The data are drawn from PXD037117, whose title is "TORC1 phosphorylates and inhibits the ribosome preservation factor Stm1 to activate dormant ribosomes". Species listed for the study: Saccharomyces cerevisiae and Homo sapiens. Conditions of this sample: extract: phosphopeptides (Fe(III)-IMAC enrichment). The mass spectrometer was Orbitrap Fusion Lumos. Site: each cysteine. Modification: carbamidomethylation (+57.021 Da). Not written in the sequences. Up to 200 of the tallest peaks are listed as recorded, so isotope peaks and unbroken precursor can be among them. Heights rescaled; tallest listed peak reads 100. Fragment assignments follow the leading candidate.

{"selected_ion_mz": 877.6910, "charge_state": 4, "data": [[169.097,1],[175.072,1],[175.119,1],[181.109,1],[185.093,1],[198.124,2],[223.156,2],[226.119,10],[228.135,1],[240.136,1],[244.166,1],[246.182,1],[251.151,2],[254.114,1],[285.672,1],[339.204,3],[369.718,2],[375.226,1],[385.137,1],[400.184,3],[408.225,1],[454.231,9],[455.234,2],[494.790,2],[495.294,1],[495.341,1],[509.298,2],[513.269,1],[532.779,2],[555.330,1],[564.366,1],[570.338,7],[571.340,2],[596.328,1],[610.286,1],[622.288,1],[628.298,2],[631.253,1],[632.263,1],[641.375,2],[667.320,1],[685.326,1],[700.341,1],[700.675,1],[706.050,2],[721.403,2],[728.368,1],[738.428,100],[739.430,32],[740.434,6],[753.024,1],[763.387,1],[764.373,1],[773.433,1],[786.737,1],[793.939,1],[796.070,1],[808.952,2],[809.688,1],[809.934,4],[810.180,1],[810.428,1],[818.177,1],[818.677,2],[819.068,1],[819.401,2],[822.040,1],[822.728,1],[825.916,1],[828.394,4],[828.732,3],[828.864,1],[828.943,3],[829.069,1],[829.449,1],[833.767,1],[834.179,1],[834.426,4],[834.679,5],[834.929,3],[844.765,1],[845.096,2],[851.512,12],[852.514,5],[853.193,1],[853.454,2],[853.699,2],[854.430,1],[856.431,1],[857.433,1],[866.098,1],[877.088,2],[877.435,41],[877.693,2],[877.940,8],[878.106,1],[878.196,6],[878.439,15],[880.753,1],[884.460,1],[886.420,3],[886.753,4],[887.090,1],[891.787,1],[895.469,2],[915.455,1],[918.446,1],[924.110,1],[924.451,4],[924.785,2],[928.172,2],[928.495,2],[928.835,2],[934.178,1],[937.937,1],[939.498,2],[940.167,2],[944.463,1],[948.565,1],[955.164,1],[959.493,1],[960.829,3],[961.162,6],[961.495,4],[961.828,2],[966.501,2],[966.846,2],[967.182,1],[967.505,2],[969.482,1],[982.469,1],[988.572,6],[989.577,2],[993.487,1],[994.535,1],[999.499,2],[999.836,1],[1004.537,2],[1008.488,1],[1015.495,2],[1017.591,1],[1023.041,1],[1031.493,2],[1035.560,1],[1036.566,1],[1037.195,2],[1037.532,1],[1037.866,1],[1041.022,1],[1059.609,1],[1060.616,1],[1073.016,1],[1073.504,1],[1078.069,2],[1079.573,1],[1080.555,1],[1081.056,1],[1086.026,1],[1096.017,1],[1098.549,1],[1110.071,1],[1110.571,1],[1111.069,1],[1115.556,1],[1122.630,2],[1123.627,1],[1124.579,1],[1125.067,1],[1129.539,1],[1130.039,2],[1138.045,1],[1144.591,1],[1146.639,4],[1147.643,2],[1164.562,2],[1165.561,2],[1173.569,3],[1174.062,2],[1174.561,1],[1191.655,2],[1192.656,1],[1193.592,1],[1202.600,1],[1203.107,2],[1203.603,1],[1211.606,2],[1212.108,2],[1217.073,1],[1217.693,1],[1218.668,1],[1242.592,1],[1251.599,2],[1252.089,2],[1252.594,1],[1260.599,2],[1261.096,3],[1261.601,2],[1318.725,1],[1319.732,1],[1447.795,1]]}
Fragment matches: {"175.119": "y1", "570.338": "y6", "285.672": "y6 2+", "641.375": "y7", "738.428": "y8", "369.718": "y8 2+", "851.512": "y9", "988.572": "y10", "494.790": "y10 2+", "1059.609": "y11", "1146.639": "y12", "1318.725": "y14", "773.433": "y16 2+", "808.952": "y17 2+", "1110.071": "y22 2+", "960.829": "y27 3+", "834.179": "y31 4+", "175.072": "b2", "400.184": "b4", "513.269": "b5", "628.298": "b6", "994.535": "b9", "1122.630": "b10", "1031.493": "b18 2+", "1260.599": "b23 2+", "886.420": "b24 3+", "924.110": "b25 3+", "721.403": "y8-NH3", "1078.069": "y22-CH4SO 2+", "254.114": "b3-H2O", "610.286": "b6-H2O", "1191.655": "b11-H3PO4", "596.328": "b11-H3PO4 2+", "685.326": "b12-NH3 2+", "1211.606": "b23-H3PO4 2+", "1251.599": "b23-H2O 2+", "853.193": "p-H3PO4 4+", "877.693": "p 4+", "169.097": "internal PA", "185.093": "internal SP", "198.124": "internal PQ-CO", "223.156": "internal HL-CO", "226.119": "internal PQ", "228.135": "internal VQ", "240.136": "internal APA", "251.151": "internal HL", "339.204": "internal PQL", "408.225": "internal PAPAA", "454.231": "internal PQLD", "495.341": "internal PLRK", "455.234": "internal PQLD isotope", "495.294": "y10 2+ isotope", "571.340": "y6 isotope", "739.430": "y8 isotope", "740.434": "y8 2nd isotope", "834.426": "y31 4+ isotope", "834.679": "y31 4+ 2nd isotope", "834.929": "y31 4+ 3rd isotope", "852.514": "y9 isotope", "853.454": "p-H3PO4 4+ isotope", "853.699": "p-H3PO4 4+ 2nd isotope", "877.940": "p 4+ isotope", "878.196": "p 4+ 2nd isotope", "878.439": "p 4+ 3rd isotope", "886.753": "b24 3+ isotope", "887.090": "b24 3+ 2nd isotope", "961.162": "y27 3+ isotope", "961.495": "y27 3+ 2nd isotope", "961.828": "y27 3+ 3rd isotope", "989.577": "y10 isotope", "1060.616": "y11 isotope", "1110.571": "y22 2+ isotope", "1111.069": "y22 2+ 2nd isotope", "1123.627": "b10 isotope", "1147.643": "y12 isotope", "1192.656": "b11-H3PO4 isotope", "1212.108": "b23-H3PO4 2+ isotope", "1252.089": "b23-H2O 2+ isotope", "1252.594": "b23-H2O 2+ 2nd isotope", "1261.096": "b23 2+ isotope", "1261.601": "b23 2+ 2nd isotope", "1319.732": "y14 isotope"}
Best candidate: SSPQLDPLRKS[Phospho]PTM[Oxidation]EQAVQTASAHLPAPAAVGR (confidence 95%)
Elemental formula: C146H244N45O51PS; Mass error: +0.2 ppm; Bond coverage: 19 of 32; Residues the ladder does not order: P3-Q4, P7-R9, P12-Q16, T20-A21, P28-G32